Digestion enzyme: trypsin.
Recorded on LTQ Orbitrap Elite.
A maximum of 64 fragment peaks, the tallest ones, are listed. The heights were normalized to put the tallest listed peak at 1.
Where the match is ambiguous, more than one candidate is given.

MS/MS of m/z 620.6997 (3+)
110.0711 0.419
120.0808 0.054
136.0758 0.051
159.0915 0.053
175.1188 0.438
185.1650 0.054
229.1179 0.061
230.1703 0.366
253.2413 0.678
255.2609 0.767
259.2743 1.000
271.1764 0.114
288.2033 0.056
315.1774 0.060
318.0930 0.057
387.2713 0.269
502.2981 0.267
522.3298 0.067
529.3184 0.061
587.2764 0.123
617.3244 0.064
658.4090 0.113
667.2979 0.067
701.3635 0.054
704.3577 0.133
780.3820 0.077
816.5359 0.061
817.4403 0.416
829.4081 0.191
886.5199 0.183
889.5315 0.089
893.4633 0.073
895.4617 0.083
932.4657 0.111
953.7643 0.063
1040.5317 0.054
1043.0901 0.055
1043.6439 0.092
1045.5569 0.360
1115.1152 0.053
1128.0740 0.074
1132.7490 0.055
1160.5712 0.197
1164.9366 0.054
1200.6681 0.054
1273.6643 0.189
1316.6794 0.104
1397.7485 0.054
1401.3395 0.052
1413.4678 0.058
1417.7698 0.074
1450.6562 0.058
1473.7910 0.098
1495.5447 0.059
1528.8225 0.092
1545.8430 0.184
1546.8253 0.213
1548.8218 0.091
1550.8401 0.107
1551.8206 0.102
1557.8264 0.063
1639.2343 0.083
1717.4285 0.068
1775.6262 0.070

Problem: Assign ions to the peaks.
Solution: 175.1188 (y1), 230.1703 (tag ion), 271.1764 (y2-NH3), 288.2033 (y2), 318.0930 (SDD internal), 387.2713 (y3), 502.2981 (y4), 522.3298 (b5++), 617.3244 (y5), 704.3577 (y6), 817.4403 (y7), 932.4657 (y8), 1043.6439 (b5), 1045.5569 (y9), 1160.5712 (y10), 1273.6643 (y11)

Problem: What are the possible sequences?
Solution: [+229.1629]-K[+229.1629]LDLDLSDDVIR
ID confidence: 0.99

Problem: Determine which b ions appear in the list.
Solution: b5.

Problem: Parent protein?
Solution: CH-like domain-containing protein (AM593_06359, A0A409V6D6), residues 51 to 62.